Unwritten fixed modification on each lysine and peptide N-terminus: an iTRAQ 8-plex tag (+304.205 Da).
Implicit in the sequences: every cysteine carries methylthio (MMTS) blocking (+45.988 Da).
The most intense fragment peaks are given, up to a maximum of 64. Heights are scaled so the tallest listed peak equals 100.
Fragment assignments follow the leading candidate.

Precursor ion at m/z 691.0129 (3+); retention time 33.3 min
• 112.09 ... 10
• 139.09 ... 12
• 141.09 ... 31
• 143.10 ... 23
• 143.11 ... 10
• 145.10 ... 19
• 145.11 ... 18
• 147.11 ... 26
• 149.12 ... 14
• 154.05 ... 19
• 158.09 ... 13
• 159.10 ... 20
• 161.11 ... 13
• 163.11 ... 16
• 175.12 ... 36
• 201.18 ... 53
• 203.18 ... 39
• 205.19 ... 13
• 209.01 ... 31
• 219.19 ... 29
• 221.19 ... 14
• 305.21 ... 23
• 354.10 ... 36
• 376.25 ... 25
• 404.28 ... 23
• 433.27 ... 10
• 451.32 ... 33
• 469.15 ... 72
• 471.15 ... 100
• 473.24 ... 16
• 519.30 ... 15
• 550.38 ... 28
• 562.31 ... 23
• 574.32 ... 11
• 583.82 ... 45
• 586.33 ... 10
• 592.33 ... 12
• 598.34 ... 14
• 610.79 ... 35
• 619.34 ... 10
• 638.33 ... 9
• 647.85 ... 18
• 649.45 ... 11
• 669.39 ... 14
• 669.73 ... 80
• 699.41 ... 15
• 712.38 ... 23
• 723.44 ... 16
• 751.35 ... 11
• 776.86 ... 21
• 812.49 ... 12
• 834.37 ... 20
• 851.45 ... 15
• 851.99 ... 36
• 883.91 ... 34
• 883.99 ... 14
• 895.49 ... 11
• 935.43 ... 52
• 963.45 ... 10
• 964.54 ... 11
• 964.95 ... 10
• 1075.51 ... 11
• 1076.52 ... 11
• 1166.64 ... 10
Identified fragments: 175.12 y1 +R, 751.35 y9, 935.43 y11 +PS, 610.79 y13²⁺ +ER, 776.86 y16²⁺ +FAN, 834.37 y17²⁺ +N(+0.98), 404.28 b1 +V, 519.30 b2 +N(+0.98), 851.45 b5 +FAN, 158.09 y1-NH3, 963.45 b6-NH3, 112.09 immonium R-NH3
Candidate peptides:
* VN(+0.98)FANERPSGGGGGGFSR (70%)
Precursor neutral mass: 2070.017 Da

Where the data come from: The sample material stems from Triticum aestivum. Sample conditions: strain: near-isogenic line pair qDSI.4B.1-8; material: flag leaf; time: 7 days after anthesis; fraction: 8. The peptides come from proteins digested with trypsin. Instrument used: Q Exactive HF.